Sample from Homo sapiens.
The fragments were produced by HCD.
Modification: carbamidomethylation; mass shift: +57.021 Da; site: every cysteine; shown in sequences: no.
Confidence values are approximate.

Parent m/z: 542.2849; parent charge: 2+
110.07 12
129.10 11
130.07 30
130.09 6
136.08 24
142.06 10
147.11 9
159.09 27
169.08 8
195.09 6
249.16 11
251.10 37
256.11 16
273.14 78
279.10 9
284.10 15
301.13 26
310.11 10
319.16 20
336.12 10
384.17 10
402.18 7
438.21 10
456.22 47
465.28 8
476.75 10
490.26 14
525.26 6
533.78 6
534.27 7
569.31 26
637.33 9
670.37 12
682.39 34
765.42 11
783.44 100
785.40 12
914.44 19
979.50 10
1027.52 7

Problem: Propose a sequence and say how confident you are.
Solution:
  NWTLIHGDK (very high, 99%)

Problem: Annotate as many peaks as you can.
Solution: {"147.11": "y1", "319.16": "y3", "456.22": "y4", "569.31": "y5", "682.39": "y6", "783.44": "y7", "301.13": "b2", "402.18": "b3", "129.10": "y1-H2O", "130.09": "y1-NH3", "438.21": "y4-H2O", "765.42": "y7-H2O", "476.75": "y8-NH3(2+)", "284.10": "b2-NH3", "384.17": "b3-H2O", "273.14": "a2", "533.78": "p-NH3(2+)", "195.09": "HG internal", "310.11": "HGD internal", "465.28": "TLIH internal", "110.07": "imm H", "159.09": "imm W", "534.27": "p-NH3(2+) iso1"}

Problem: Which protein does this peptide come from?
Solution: Cytosolic 10-formyltetrahydrofolate dehydrogenase (ALDH1L1, O75891), residues 120 to 128.

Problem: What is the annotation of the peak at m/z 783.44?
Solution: m/z 783.44 is identified as y7, representing the last 7 residues (TLIHGDK), charge 1+.

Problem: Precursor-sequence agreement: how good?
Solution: The calculated m/z equals 542.2827; accordingly, the error equals +4.0 ppm.